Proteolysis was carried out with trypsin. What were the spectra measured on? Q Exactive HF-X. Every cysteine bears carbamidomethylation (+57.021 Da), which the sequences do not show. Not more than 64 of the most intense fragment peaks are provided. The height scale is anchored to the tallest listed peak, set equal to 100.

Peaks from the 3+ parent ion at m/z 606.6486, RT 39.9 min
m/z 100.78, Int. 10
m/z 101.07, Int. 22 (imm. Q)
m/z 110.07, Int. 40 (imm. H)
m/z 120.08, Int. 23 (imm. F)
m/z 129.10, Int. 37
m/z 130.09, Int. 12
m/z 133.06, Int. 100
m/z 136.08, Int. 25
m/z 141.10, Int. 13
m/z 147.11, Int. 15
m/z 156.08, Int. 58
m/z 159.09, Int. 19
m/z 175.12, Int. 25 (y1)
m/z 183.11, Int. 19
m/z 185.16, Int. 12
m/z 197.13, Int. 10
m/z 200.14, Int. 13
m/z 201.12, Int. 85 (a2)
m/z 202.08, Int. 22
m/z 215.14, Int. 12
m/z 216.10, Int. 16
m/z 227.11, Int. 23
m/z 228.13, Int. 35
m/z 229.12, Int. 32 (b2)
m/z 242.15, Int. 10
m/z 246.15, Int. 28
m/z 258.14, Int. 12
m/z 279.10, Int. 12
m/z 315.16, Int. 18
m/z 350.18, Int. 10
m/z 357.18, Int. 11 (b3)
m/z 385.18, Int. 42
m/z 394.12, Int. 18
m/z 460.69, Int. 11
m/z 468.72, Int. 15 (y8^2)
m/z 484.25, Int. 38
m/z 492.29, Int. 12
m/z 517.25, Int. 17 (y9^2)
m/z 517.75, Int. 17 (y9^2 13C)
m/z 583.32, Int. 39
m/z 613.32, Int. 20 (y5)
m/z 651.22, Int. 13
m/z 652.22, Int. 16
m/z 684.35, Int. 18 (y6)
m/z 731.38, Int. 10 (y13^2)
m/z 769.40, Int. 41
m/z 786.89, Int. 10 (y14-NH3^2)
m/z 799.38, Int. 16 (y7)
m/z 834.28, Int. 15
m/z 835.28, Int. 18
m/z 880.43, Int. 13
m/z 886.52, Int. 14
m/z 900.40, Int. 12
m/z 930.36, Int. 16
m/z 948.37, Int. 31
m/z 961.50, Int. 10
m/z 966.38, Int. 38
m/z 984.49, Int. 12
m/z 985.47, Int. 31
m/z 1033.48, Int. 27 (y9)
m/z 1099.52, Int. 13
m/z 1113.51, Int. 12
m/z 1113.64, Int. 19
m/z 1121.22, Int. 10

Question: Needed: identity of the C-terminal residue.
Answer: R, arginine.

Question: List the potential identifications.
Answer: {"DIQLITTPHDAPGFHR": "near certain, 99%"}

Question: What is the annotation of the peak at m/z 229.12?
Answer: m/z 229.12 is identified as b2, representing the first 2 residues (DI), charge 1+.

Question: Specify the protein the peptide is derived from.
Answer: Glucose-1-phosphate thymidylyltransferase (rmlA, P9WH13, Mycobacterium tuberculosis), residues 48 to 63.

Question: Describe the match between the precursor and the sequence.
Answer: Theoretical m/z = 606.6480, thus error = +1.1 ppm.